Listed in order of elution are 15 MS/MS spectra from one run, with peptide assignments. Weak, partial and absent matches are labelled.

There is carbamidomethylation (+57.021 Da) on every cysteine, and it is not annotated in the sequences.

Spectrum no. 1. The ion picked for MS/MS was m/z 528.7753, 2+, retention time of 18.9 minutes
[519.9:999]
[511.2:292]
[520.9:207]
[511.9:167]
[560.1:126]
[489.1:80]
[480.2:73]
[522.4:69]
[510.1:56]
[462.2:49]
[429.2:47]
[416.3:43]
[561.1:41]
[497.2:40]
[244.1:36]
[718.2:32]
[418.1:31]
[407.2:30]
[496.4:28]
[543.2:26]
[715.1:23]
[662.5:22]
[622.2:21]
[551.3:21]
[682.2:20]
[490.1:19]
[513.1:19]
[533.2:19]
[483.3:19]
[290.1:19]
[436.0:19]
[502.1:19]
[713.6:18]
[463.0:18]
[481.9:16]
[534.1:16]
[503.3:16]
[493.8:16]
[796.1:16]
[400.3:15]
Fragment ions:
- y3, 418.1
- y4, 489.1
- y5, 560.1
- y7, 718.2
- y8²⁺, 416.3
- b5, 497.2
- y5-NH3, 543.2
- b5-NH3, 480.2
- b6-NH3, 551.3
- b7-NH3, 622.2
- precursor-H2O²⁺, 519.9
- y4 iso1, 490.1
- y5 iso1, 561.1
Match: QPLGTAAQDR (0.99)
Calculated mass: 1055.5360 Da

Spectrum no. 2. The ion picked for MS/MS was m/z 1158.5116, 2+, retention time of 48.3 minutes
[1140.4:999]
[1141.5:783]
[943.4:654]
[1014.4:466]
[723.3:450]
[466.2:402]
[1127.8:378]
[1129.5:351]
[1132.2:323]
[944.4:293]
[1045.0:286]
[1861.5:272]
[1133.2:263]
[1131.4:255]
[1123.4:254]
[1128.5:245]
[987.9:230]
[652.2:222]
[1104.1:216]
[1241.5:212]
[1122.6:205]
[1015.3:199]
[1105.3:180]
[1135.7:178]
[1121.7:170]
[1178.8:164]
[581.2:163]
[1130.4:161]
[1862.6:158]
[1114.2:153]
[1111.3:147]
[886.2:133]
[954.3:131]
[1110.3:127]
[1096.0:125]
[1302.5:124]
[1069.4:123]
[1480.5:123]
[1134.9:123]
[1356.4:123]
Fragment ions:
- y4, 466.2
- y5, 581.2
- y6, 652.2
- y7, 723.3
- y8, 886.2
- y9, 943.4
- y10, 1014.4
- y11, 1128.5
- y12, 1241.5
- y18²⁺, 987.9
- y19²⁺, 1045.0
- b11, 1302.5
- y11-H2O, 1110.3
- y11-NH3, 1111.3
- b12-NH3, 1356.4
- y9 iso1, 944.4
- y10 iso1, 1015.3
Match: LNNIGCCNELNAGYAADGYAR (0.99)
Calculated mass: 2315.0059 Da

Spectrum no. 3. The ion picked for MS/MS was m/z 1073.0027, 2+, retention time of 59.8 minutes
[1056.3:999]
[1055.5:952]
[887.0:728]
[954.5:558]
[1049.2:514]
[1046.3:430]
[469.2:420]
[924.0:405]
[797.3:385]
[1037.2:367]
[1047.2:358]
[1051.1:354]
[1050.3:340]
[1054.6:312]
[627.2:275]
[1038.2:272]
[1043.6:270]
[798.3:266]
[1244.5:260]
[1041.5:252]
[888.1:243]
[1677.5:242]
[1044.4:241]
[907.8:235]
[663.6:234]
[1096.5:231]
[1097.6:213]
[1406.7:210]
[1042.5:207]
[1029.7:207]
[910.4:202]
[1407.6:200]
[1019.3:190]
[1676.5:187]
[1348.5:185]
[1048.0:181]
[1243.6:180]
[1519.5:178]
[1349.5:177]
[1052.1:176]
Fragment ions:
- y4, 469.2
- y6, 627.2
- y8, 797.3
- y9, 910.4
- y11, 1096.5
- y12, 1243.6
- y13, 1406.7
- b8, 1049.2
- b11, 1348.5
- b15, 1676.5
- b8 iso1, 1050.3
- b11 iso1, 1349.5
- y13 iso1, 1407.6
- b15 iso1, 1677.5
Match: NYM(ox)DAQYFGEIGIGTPPQK (0.90)
Calculated mass: 2143.9885 Da

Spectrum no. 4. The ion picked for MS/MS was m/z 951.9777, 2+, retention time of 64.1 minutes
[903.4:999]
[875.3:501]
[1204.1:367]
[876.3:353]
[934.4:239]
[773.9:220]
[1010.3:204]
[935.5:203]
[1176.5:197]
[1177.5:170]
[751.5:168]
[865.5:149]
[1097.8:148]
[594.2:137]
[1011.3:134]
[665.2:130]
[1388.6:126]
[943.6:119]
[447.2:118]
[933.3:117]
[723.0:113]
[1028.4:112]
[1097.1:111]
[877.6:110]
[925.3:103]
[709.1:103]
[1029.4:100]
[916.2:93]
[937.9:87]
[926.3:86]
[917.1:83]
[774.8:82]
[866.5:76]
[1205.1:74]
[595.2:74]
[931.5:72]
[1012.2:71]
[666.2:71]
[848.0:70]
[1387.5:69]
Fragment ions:
- y4, 447.2
- y5, 594.2
- y6, 665.2
- y8, 875.3
- y11, 1176.5
- y14, 1387.5
- y15²⁺, 723.0
- y16²⁺, 751.5
- b13, 1028.4
- b10-H2O, 709.1
- b13-H2O, 1010.3
- y6 iso1, 666.2
- y8 iso1, 876.3
- b13-H2O iso1, 1011.3
- y11 iso1, 1177.5
Match: SSGGLGGPGGPGFPLAFGQSR (0.90)
Calculated mass: 1901.9384 Da

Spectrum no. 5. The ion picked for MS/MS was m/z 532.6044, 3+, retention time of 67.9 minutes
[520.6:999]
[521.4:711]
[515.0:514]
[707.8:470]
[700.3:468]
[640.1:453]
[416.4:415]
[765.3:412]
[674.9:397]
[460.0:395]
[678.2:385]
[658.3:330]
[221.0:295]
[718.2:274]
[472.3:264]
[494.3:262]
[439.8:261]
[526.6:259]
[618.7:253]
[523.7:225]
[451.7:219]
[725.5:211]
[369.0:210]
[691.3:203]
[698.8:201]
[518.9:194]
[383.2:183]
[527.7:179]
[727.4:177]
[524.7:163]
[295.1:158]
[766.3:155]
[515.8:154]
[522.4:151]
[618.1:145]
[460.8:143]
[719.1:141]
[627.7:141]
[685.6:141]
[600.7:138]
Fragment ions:
- y6, 678.2
- y7, 765.3
- y7²⁺, 383.2
- y8²⁺, 439.8
- b6, 718.2
- b7²⁺, 416.4
- b11²⁺, 618.1
- b12²⁺, 674.9
- precursor-H2O³⁺, 526.6
- b6 iso1, 719.1
- y7 iso1, 766.3
Match: QFSPEEISSMVLTK (0.90)
Calculated mass: 1594.7913 Da

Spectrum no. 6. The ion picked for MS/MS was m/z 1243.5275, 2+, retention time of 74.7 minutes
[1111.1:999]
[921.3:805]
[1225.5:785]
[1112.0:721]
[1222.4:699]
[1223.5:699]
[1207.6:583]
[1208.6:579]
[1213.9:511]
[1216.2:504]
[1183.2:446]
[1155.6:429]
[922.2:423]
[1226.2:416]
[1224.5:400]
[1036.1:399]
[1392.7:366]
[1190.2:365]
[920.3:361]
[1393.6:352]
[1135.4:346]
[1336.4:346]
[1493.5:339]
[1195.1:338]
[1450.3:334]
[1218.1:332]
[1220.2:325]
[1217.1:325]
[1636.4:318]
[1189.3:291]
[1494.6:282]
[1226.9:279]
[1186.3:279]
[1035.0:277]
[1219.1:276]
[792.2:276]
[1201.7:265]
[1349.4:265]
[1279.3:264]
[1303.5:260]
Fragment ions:
- y8, 792.2
- y10, 920.3
- y13, 1279.3
- y14, 1336.4
- y15, 1450.3
- y17, 1636.4
- y23²⁺, 1186.3
- b11, 1207.6
- b11-H2O, 1189.3
Match: DLVDIMYGENGPDFGAASDGDGDR (0.90)
Calculated mass: 2485.0340 Da

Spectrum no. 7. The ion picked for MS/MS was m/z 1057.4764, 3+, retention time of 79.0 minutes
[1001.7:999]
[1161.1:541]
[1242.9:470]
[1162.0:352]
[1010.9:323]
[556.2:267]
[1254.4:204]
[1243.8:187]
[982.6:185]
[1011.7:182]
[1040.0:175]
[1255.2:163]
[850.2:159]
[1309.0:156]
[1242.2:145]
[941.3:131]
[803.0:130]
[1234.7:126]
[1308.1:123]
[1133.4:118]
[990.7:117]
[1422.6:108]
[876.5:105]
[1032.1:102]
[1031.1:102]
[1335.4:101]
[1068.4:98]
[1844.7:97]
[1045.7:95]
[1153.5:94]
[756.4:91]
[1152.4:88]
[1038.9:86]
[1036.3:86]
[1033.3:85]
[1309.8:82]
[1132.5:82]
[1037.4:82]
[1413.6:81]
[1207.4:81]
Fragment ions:
- y16²⁺, 803.0
- y17²⁺, 876.5
- y19²⁺, 982.6
- y20²⁺, 1010.9
- y21²⁺, 1068.4
- y22²⁺, 1132.5
- y23²⁺, 1161.1
- y24²⁺, 1242.9
- y25²⁺, 1308.1
- b5, 556.2
- b7, 850.2
- b9, 1036.3
- b11, 1207.4
- b24²⁺, 1234.7
- b27²⁺, 1413.6
- y20-H2O²⁺, 1001.7
- b10-NH3, 1133.4
Match: DLVDIMYGENGPDFGAASDGDGDRNMILGR (0.90)
Calculated mass: 3169.4081 Da

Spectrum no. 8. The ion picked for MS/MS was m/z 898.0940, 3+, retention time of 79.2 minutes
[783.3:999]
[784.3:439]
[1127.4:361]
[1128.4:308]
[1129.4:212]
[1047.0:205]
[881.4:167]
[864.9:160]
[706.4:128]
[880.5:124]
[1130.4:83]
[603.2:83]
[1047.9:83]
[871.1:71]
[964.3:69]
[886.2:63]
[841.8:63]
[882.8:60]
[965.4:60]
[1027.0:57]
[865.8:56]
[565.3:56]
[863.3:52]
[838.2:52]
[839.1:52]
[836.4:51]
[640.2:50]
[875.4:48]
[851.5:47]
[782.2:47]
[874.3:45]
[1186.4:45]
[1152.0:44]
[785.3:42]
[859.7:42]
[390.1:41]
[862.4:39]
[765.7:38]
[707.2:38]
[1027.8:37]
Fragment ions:
- y4, 390.1
- y10²⁺, 565.3
- y11, 1186.4
- y15²⁺, 783.3
- y16²⁺, 864.9
- y20²⁺, 1027.0
- b5, 640.2
- b7, 836.4
- b9, 964.3
- b10, 1127.4
- b15²⁺, 782.2
- b21²⁺, 1152.0
- b8-H2O, 875.4
- y13²⁺ or y7, 706.4
- b10 iso1, 1128.4
Match: WPLGWPVGAYPGPQGPYYCGVGADK (0.90)
Calculated mass: 2691.2580 Da

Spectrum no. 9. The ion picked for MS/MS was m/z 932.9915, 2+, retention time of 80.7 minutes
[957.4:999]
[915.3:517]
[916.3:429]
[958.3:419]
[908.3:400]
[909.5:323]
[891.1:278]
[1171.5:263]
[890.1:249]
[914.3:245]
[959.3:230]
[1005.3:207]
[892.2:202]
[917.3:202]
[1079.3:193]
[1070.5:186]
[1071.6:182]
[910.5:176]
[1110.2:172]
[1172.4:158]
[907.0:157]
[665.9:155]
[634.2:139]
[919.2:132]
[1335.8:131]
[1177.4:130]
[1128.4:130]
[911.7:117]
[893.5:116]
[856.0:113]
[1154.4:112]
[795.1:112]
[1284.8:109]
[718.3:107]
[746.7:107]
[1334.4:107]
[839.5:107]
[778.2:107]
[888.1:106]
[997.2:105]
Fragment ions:
- y6, 634.2
- y9, 957.4
- y10, 1070.5
- y11, 1171.5
- b7, 795.1
- b8, 908.3
- b9, 1005.3
- b7-NH3, 778.2
- y9 iso1, 958.3
- y11 iso1, 1172.4
Match: GMLNDYTLPLLTDSALK (0.90)
Calculated mass: 1863.9652 Da

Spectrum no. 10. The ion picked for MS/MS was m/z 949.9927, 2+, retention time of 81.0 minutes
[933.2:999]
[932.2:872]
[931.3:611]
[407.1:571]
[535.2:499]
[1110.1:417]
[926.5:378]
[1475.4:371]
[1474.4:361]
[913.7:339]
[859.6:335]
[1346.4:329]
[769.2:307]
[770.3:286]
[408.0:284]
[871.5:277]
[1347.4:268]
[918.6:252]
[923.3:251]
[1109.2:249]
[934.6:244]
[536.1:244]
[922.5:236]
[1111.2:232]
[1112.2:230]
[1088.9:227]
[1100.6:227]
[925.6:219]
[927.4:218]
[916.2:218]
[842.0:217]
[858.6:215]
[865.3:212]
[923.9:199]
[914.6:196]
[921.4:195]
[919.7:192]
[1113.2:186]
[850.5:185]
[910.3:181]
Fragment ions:
- b8, 871.5
Match: AHSNVFNTLLQVLDDGR (0.60)

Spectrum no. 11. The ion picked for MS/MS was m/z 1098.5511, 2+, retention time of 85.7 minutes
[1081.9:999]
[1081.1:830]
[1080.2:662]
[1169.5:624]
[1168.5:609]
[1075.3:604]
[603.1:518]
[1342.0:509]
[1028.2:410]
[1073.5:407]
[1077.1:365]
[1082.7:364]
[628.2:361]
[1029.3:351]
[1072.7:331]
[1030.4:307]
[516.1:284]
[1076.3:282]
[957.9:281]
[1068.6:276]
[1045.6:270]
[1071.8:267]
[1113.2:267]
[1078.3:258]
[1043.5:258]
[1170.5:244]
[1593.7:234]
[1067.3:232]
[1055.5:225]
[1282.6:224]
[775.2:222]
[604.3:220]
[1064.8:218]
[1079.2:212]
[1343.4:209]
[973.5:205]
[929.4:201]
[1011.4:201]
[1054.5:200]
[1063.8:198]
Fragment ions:
- y4, 516.1
- y5, 603.1
- y9, 929.4
- y12, 1168.5
- b17, 1593.7
- y11-NH3, 1054.5
- b10-NH3, 1011.4
- y5 iso1, 604.3
Match: LDMADLAANLPAAAAALSPEDR (0.60) / QLPATM(ox)QEGVGGPAGGGQRGGVR (0.15)
The fragments do not clearly separate these candidates.

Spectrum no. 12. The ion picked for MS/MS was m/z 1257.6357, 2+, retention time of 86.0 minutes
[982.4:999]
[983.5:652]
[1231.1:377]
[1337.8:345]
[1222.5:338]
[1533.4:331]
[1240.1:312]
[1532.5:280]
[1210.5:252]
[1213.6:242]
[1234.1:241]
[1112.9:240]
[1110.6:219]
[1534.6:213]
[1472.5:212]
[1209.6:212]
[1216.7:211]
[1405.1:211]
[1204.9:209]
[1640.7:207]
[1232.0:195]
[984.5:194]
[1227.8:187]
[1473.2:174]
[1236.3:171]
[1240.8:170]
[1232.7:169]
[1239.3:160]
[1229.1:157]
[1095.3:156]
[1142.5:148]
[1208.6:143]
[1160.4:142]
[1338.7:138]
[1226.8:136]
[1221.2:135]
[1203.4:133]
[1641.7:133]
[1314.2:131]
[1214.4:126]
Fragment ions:
- y9, 1110.6
- y10, 1209.6
- y14, 1640.7
- y14 iso1, 1641.7
Match: VSSTETGVIFGNIVYETSNVLER (0.60)

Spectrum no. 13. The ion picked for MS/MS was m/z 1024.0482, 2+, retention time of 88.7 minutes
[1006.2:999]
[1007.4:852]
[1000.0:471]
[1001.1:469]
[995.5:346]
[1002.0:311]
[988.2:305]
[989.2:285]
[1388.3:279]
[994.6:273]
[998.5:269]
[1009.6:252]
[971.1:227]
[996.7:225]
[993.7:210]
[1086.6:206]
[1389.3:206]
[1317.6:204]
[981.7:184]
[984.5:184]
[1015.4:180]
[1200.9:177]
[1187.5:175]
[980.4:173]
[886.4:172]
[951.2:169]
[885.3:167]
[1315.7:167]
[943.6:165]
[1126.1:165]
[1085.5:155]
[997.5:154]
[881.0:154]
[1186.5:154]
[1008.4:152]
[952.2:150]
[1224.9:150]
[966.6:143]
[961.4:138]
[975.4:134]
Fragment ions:
- y8, 885.3
- y9, 984.5
- y10, 1085.5
- y11, 1186.5
- y12, 1317.6
- precursor-H2O²⁺, 1015.4
Match: FGIVEALMTTVHSITATQK (0.90)
Calculated mass: 2046.0820 Da

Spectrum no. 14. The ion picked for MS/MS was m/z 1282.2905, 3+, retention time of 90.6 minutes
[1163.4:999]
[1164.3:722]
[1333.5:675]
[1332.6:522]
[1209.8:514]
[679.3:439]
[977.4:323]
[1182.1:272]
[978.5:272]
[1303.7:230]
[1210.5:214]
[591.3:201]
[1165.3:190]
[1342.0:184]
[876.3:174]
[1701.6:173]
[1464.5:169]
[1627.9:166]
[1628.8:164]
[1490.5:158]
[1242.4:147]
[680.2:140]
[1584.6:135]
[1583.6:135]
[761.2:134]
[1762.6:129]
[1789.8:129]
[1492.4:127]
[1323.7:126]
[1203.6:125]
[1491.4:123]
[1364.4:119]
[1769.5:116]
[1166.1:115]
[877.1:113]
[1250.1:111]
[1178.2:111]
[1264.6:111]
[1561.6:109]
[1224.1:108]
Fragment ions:
- y5, 591.3
- y7, 761.2
- y8, 876.3
- y9, 977.4
- y10, 1163.4
- y13, 1464.5
- y22²⁺, 1178.2
- y31²⁺, 1583.6
- b7, 679.3
- b16, 1490.5
- b17, 1561.6
- b28²⁺, 1342.0
- b33²⁺, 1627.9
- b25-H2O²⁺, 1182.1
- b28-H2O²⁺, 1332.6
- b36-H2O²⁺, 1769.5
- b7 iso1, 680.2
- y10 iso1, 1164.3
- b16 iso1, 1491.4
Match: VTPQPGVPSEEAGAAVAAESSTGTWTTVWTDGLTSLDR (0.90)
Calculated mass: 3843.8439 Da

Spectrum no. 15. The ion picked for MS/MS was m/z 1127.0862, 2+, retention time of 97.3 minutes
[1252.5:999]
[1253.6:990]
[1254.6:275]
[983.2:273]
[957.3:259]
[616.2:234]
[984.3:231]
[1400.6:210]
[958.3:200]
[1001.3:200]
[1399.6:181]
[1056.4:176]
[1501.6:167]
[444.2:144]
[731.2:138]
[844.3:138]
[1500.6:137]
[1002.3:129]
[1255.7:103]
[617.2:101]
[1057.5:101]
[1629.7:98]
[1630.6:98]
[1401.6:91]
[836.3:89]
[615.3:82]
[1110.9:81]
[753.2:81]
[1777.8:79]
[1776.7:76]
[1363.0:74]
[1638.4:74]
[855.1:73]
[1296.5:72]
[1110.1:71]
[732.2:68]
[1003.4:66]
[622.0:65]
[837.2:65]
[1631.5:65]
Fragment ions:
- y4, 444.2
- y6, 616.2
- y7, 731.2
- y8, 844.3
- y9, 957.3
- y10, 1056.4
- y12, 1252.5
- y13, 1399.6
- y14, 1500.6
- y15, 1629.7
- y16, 1776.7
- b6, 753.2
- b8, 1001.3
- b11, 1296.5
- b7-H2O, 836.3
- b8-H2O, 983.2
- y6 iso1, 617.2
- y7 iso1, 732.2
- y9 iso1, 958.3
- b8 iso1, 1002.3
- y10 iso1, 1057.5
- y12 iso1, 1253.6
- y15 iso1, 1630.6
- y16 iso1, 1777.8
Match: MPTFFETFPVVLIDGDGIVR (0.99)
Calculated mass: 2252.1551 Da

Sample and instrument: The sample was digested using trypsin. Dissociation method: CID. Fragments were measured at unit resolution, so match them within 0.5 m/z.